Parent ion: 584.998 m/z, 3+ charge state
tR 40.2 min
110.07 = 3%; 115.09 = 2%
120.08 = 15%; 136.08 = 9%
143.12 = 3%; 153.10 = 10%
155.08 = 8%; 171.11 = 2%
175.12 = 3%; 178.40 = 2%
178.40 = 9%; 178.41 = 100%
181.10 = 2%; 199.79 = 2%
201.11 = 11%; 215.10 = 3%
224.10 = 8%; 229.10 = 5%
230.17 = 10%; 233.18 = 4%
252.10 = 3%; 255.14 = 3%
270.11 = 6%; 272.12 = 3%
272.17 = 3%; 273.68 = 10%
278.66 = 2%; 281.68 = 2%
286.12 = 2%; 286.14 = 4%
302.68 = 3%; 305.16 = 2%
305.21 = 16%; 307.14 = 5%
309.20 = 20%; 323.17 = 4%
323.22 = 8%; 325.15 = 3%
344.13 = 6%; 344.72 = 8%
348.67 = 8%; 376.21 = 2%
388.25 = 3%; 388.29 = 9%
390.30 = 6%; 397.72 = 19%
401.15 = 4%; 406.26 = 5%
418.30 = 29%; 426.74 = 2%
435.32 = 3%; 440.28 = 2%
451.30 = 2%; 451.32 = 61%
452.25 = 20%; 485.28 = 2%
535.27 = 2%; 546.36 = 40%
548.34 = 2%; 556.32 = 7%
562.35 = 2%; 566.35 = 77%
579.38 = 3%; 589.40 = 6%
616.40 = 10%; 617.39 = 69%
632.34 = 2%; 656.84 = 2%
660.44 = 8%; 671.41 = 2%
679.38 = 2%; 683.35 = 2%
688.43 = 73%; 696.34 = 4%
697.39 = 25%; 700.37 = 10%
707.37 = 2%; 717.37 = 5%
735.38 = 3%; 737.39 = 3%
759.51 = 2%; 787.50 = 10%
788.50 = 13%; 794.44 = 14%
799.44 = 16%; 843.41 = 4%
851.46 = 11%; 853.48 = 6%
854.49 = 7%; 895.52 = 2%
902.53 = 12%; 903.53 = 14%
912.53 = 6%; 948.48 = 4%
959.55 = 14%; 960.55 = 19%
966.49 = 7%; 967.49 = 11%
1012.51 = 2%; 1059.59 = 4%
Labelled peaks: 451.32 y1 +K[+304.2071]; 566.35 y2 +D; 697.39 y3 +M; 794.44 y4 +P; 397.72 y4^2; 851.46 y5 +G; 966.49 y6 +D; 418.30 b1 +[+304.2071]-L; 546.36 b2 +Q; 617.39 b3 +A; 688.43 b4 +A; 787.50 b5 +V; 902.53 b6 +D; 959.55 b7 +G; 548.34 y2-H2O; 679.38 y3-H2O; 948.48 y6-H2O; 671.41 b4-NH3; 390.30 a1; 589.40 a3; 660.44 a4; 759.51 a5; 143.12 int(AV-CO); 155.08 int(GP); 171.11 int(AV); 201.11 int(PM-CO); 215.10 int(VD); 229.10 int(PM); 270.11 int(DGP); 272.12 int(VDG); 286.12 int(GPM); 286.14 int(AVD); 344.13 int(PMD); 401.15 int(DGPM); 305.21 cleaved tag
Rank 1: [+304.2071]-LQAAVDGPMDK[+304.2071] (99%)
Explained intensity: 54% | Backbone bonds with an ion: 10 of 10 | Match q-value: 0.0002 | Source protein: B-cell receptor-associated protein 31 (BCAP31, P51572) | Location: 233-243 | Species: Homo sapiens | Measured neutral mass: 1751.972 Da | Order not shown by the fragments: none

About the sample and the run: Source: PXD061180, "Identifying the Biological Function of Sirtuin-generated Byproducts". Material from Homo sapiens was analysed. The sample: strain: HCT116; material: cell lysate; extract: soluble fraction after 48-58 °C heat gradient; multiplexed treatments: water control, O-acetyl-ADP-ribose, ADP-ribose, nicotinamide, NAD, AMP (1 mM each). Protease for the digest: trypsin. Fragmentation by HCD; spectra measured on Orbitrap Fusion Lumos.